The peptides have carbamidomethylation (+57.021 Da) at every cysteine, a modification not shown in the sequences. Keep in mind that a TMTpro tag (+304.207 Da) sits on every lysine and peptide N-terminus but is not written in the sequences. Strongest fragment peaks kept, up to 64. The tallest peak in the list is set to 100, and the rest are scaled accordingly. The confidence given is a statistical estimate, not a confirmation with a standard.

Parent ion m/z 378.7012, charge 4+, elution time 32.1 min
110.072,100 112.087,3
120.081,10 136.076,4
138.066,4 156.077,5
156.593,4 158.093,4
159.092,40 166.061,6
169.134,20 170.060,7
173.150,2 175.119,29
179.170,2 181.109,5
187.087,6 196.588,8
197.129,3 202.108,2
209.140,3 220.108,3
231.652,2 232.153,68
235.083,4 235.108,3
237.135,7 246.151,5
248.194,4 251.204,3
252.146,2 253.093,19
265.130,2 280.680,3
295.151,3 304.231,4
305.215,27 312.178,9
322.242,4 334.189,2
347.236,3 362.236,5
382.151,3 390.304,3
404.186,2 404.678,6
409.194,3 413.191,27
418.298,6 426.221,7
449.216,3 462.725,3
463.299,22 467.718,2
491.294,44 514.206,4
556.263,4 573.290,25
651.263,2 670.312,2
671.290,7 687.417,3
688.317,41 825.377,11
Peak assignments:
| m/z | ion |
|---|---|
| 175.12 | y1 +R |
| 312.18 | y2 +H |
| 156.59 | y2++ |
| 426.22 | y3 +N |
| 573.29 | y4 +F |
| 688.32 | y5 +D |
| 825.38 | y6 +H |
| 413.19 | y6++ |
| 462.73 | y7++ +V |
| 491.29 | b1 +W |
| 687.42 | b3 +PV |
| 158.09 | y1-NH3 |
| 295.15 | y2-NH3 |
| 409.19 | y3-NH3 |
| 556.26 | y4-NH3 |
| 670.31 | y5-H2O |
| 671.29 | y5-NH3 |
| 404.19 | y6-H2O++ |
| 404.68 | y6-NH3++ |
| 463.30 | a1 |
| 169.13 | int(PV-CO) |
| 197.13 | int(PV) |
| 209.14 | int(VH-CO) |
| 237.14 | int(VH) |
| 253.09 | int(HD) |
| 334.19 | int(PVH) |
| 449.22 | int(PVHD) |
| 514.21 | int(HDFN) |
| 110.07 | immonium H |
| 112.09 | immonium R-NH3 |
| 120.08 | immonium F |
| 159.09 | immonium W |
| 305.22 | whole tag |
Possible identities:
- WPVHDFNHR | secure, 99%
Modified residues: only the fixed ones; Calculated monoisotopic mass: 1510.7754 Da; Error: +0.2 ppm; Intensity explained: 73%; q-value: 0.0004; Protein: Probable E3 ubiquitin-protein ligase HERC1 (HERC1, Q15751); Position in protein: 2095-2103; Taxon: Homo sapiens; Precursor neutral mass: 1510.776 Da; Residues whose order the peaks leave open: none

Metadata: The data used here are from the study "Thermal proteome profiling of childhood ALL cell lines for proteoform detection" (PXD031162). Biological source: Homo sapiens. Sample conditions: material: cells; health: childhood B cell precursor acute lymphoblastic leukemia; extract: soluble protein after heat treatment; fraction: 55. Cleaved with trypsin. Note that the data were acquired on Q Exactive HF with HCD fragmentation.